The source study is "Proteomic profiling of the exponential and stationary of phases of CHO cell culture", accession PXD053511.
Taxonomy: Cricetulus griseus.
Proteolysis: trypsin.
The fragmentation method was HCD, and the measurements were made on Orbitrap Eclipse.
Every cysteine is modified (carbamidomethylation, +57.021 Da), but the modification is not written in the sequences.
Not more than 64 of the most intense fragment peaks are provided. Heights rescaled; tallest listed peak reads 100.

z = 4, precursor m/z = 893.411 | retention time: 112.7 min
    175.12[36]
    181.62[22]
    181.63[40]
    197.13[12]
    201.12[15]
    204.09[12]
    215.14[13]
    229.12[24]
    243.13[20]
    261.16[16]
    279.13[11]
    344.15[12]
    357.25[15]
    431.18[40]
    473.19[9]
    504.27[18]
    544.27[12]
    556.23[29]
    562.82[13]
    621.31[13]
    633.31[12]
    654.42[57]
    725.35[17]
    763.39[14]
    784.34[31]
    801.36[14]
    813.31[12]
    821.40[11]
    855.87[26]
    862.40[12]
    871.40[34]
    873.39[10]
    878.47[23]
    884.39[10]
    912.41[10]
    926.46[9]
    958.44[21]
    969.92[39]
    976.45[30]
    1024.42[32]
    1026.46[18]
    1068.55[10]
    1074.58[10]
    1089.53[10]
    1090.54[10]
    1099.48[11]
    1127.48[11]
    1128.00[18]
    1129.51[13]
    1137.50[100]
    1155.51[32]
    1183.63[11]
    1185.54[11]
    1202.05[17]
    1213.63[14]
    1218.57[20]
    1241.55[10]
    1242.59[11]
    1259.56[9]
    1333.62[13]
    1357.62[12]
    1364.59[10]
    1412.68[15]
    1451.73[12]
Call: EPWDGRDGELPVEDDIDLSDVELDDLEKDEL
Probability correct: 0.90
Mods: none
Formula: C152H232N36O63
Calculated mass: 3569.6057 Da
Explained intensity: 43%
Cleavages seen: 11 of 30
Neutral mass: 3569.615 Da
Order taken from the database: E1-L10, P11-D15, S19-D20, D24-L26, K28-L31
Annotation: y2-18 = 243.13 | int VED = 344.15 | int DLSD = 431.18 | int EDDI = 473.19 | y4 = 504.27 | int PVEDD = 556.23 | y5 = 633.31 | b15(2+) = 855.87 | b16(2+) = 912.41 | y8-18 = 958.44 | b17(2+) = 969.92 | y8 = 976.45 | b9-18 = 1024.42 | b18(2+) = 1026.46 | y9 = 1089.53 | y9+i = 1090.54 | b20(2+) = 1127.48 | b10-18 = 1137.50 | b10 = 1155.51 | y10 = 1218.57 | b22(2+) = 1241.55 | b12-18 = 1333.62